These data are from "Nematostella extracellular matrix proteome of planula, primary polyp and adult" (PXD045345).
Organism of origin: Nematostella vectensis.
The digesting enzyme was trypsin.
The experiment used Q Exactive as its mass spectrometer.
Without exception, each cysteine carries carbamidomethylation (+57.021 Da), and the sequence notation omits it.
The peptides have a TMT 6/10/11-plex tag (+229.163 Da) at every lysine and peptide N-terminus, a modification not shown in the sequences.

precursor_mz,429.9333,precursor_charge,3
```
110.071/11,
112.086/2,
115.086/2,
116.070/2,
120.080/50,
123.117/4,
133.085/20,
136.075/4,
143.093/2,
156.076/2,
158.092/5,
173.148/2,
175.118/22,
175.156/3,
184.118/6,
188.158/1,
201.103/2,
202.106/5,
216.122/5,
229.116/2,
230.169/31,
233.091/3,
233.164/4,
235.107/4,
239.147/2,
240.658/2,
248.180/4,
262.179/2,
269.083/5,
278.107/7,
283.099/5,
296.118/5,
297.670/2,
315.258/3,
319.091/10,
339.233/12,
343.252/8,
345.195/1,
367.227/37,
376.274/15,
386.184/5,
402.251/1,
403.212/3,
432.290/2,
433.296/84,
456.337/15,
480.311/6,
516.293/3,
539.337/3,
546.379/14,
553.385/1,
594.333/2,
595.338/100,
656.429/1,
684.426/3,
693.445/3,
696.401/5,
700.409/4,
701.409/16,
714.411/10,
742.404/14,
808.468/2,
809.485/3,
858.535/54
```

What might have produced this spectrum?
HIDFIGK
Est. probability: 99%
Competing matches: none found

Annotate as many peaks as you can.
immonium H at 110.071, immonium F at 120.080, b1²⁺ at 184.118, internal-ID at 229.116, cleaved tag at 230.169, b2²⁺ at 240.658, a1 at 339.233, b1 at 367.227, y1 at 376.274, y2 at 433.296, b2 at 480.311, y3 at 546.379, b3 at 595.338, y4 at 693.445, a4 at 714.411, b4 at 742.404, y5 at 808.468

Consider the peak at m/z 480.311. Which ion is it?
The signal at m/z 480.311 corresponds to b2, namely the first 2 residues (HI), charge 1+.

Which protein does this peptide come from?
VWFD domain-containing protein (NEMVEDRAFT_v1g102557, A7S312), residues 19 to 25.

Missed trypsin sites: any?
Count: 0.

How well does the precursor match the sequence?
By calculation the m/z is 429.9324, which means an error of +2.2 ppm.